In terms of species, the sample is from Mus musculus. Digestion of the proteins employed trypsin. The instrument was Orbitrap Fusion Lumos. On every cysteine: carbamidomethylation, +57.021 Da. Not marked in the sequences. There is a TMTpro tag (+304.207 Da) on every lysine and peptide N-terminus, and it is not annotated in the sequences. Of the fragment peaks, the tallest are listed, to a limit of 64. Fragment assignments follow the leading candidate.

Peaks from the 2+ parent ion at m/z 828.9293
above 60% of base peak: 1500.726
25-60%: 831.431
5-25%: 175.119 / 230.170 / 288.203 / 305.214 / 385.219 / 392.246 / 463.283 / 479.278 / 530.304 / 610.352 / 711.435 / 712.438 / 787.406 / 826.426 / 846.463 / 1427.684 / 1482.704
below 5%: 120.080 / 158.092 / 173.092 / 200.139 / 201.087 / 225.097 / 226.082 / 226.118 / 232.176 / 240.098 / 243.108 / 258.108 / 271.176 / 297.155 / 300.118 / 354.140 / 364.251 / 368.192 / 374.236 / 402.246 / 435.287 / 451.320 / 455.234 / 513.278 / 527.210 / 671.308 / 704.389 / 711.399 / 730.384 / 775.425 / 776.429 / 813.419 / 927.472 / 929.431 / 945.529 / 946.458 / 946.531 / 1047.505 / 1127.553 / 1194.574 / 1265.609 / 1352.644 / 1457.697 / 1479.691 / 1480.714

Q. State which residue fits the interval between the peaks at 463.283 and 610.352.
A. Spacing 147.069 -> phenylalanine (F), residue mass 147.068.

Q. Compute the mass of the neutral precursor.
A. The value is 1655.844 Da, the product of (m/z − 1.00728) and 2.

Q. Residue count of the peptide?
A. 12 residues.

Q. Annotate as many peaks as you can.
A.
ion	m/z
y7	831.431
y4	530.304
y1	175.119
b1	392.246
b2	463.283
b5	826.426
whole tag	305.214
y3-17	385.219
y2	288.203
b3	610.352
y11	1265.609
F immonium	120.080
y6	730.384
y1-17	158.092
y9	1047.505
y4-17	513.278
b6	927.472
a1	364.251
y8	946.458
int. EQ-18	240.098
y10	1194.574
int. QN	243.108
y2-17	271.176
int. TA	173.092
a2	435.287
b4	711.399
y3	402.246
y8-17	929.431
y7-18	813.419
int. AE	201.087
b8	1127.553
int. EQ	258.108

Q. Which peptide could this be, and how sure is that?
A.
1. SAFTDTAEQNIR [very high, 99%]